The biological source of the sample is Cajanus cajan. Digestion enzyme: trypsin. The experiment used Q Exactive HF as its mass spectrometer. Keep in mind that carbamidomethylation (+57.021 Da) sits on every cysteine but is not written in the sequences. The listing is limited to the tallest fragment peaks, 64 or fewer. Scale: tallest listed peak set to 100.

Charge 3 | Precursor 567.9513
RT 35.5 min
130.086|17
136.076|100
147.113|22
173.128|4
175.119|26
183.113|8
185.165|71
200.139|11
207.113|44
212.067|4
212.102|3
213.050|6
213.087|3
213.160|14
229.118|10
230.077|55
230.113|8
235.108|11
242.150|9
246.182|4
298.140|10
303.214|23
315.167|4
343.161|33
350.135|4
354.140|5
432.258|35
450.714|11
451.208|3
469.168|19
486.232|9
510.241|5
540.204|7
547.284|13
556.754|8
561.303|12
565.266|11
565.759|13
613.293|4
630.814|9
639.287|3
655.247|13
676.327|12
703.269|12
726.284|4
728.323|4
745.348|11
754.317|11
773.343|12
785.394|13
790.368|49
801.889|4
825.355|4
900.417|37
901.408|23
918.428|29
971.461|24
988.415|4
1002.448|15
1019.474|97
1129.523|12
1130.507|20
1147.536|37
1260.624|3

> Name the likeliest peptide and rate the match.
VLDNLQTQNEDEKR 99%

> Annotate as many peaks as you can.
175.119: y1; 303.214: y2; 432.258: y3; 547.284: y4; 676.327: y5; 790.368: y6; 918.428: y7; 1019.474: y8; 510.241: y8++; 1147.536: y9; 1260.624: y10; 630.814: y10++; 745.348: y12++; 801.889: y13++; 213.160: b2; 773.343: y6-NH3; 900.417: y7-H2O; 901.408: y7-NH3; 450.714: y7-H2O++; 451.208: y7-NH3++; 1002.448: y8-NH3; 1129.523: y9-H2O; 1130.507: y9-NH3; 565.266: y9-H2O++; 565.759: y9-NH3++; 185.165: a2; 212.102: internal QT-H2O; 229.118: internal LD; 230.077: internal DN; 230.113: internal QT; 242.150: internal LQ; 343.161: internal LDN
Likely co-fragmented peptide: YADSHEWVK/2 at m/z 567.76, with 147.113: y1; 235.108: b2; 246.182: y2; 350.135: b3; 561.303: y4; 703.269: b6; 785.394: y6; 971.461: y8; 988.415: b8